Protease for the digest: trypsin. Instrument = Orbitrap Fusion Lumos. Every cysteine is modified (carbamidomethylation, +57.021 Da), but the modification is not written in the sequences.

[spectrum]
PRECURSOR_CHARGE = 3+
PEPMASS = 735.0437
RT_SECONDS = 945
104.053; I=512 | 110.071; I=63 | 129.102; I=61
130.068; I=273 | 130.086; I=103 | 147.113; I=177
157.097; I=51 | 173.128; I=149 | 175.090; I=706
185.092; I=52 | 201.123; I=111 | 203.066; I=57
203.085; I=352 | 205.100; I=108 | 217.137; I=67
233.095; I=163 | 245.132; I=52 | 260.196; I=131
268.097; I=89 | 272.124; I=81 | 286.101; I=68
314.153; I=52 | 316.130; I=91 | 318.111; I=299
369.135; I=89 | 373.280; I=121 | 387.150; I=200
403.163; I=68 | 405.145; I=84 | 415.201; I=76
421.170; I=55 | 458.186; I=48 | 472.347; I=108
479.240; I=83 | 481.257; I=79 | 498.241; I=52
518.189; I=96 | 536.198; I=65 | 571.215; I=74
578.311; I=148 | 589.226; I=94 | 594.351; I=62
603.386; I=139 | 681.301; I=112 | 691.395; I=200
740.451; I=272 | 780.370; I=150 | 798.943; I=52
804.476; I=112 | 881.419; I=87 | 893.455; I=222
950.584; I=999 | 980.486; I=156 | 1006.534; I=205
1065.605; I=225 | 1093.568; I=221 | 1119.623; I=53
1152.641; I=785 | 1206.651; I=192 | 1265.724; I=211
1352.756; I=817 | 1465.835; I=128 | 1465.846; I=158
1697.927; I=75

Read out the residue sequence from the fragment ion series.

With m/z 735.0437 and charge 3+, the precursor has a neutral mass of 2202.109 Da.

y-ion ladder, read starting at the C-terminus, from H2O plus a proton (19.018):
y1 147.113: +128.095 = K
y2 260.196: +113.083 = L/I
y3 373.280: +113.084 = L/I
y4 472.347: +99.067 = V
y5 603.386: +131.039 = M
y6 740.451: +137.065 = H
y8 950.584: +210.133 = possibly L/I + P
y9 1065.605: +115.021 = D
y10 1152.641: +87.036 = S
y11 1265.724: +113.083 = L/I
y12 1352.756: +87.032 = S
y13 1465.846: +113.090 = L/I
y15 1697.927: +232.081 = possibly M + T
The whole peptide (MH+) lies 505.19 above the last y ion, matching a gap, left open

b series (read from the N-terminus; start 1.007, a proton):
b2 203.085: +202.078 = possibly A + M, or D + S, or T + T
b3 318.111: +115.026 = D
b4 405.145: +87.034 = S

The complement of y 1697.927 lies 101.05 from b 405.145: T

From these steps alone: <202.078>DST<232.081>LSLSD<210.133>HMVLLK. L stands for leucine or isoleucine, which have the same mass.

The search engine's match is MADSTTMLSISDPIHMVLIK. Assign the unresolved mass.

202.078 Da is MA, whose residues add up to 202.078.
232.081 Da is TM, whose residues add up to 232.088.
210.133 Da is PI, whose residues add up to 210.137.
The peptide's calculated mass is 2202.110 Da.

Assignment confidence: near certain, 99%
Marked peaks: 104.05 Imm-M, 110.07 Imm-H, 129.10 y(1)-H2O, 130.09 y(1)-NH3, 147.11 y(1), 173.13 int(LS-CO), 175.09 a(2), 201.12 int(LS), 203.07 int(DS), 203.09 b(2), 205.10 int(TM-CO), 217.14 int(ML-CO), 233.10 int(TM), 245.13 int(ML), 260.20 y(2), 318.11 b(3), 373.28 y(3), 405.15 b(4), 472.35 y(4), 479.24 int(PIHM), 481.26 int(IHMV), 578.31 int(PIHMV), 589.23 b(6)-H2O, 603.39 y(5), 691.40 int(PIHMVL), 740.45 y(6), 798.94 y(14)++, 950.58 y(8), 1065.61 y(9), 1152.64 y(10), 1265.72 y(11), 1352.76 y(12), 1465.85 y(13), 1697.93 y(15)